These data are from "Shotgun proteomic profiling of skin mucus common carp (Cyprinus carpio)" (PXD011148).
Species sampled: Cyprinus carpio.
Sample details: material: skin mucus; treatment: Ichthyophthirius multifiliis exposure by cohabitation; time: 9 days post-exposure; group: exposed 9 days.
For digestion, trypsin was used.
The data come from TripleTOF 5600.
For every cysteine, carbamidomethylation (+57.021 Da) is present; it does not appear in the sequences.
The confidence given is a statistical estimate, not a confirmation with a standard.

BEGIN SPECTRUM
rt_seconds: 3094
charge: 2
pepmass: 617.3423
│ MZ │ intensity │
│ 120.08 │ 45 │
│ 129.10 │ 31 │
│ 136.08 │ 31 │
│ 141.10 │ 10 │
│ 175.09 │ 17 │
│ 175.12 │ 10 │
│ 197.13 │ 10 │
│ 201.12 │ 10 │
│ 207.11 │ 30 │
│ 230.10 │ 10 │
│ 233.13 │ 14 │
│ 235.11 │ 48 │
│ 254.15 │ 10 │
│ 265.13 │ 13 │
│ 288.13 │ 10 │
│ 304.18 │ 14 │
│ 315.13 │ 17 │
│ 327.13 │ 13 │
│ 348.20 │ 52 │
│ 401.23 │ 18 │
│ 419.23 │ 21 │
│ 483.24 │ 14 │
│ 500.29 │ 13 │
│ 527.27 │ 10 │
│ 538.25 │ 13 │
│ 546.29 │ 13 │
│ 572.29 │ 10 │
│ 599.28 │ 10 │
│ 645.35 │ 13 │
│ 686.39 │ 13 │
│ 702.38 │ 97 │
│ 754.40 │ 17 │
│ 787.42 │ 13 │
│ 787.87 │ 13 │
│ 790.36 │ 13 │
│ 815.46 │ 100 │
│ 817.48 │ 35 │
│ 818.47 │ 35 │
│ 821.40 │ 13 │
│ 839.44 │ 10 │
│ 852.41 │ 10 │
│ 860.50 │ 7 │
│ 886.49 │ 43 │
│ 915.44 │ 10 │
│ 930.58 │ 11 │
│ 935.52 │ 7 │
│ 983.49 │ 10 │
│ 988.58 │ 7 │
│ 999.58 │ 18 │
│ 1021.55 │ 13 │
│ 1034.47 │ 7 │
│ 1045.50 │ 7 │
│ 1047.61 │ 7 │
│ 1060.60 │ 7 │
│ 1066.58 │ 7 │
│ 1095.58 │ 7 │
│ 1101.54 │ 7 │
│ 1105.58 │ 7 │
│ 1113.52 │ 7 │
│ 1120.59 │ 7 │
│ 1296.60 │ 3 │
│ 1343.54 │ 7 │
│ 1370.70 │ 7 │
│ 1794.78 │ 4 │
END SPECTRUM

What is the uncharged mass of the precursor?
Result 1232.670 Da; calc: (m/z − 1.00728) × 2.

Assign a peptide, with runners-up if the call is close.
SFLALGQEIQK
Probability correct: 0.99
Alternative assignments: none

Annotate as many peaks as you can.
120.08  imm F
129.10  y1-H2O
207.11  a2
235.11  b2
348.20  b3
401.23  b4-H2O
419.23  b4
500.29  y9^2
645.35  y5
702.38  y6
815.46  y7
886.49  y8
999.58  y9

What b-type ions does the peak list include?
b2, b3 and b4.

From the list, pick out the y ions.
y5, y6, y7, y8 and y9.

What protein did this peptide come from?
Caprin-1-like isoform X1 (LOC109109079, A0A9Q9Z2Z4), residues 103 to 113; it is shared, with other genes numbering 34.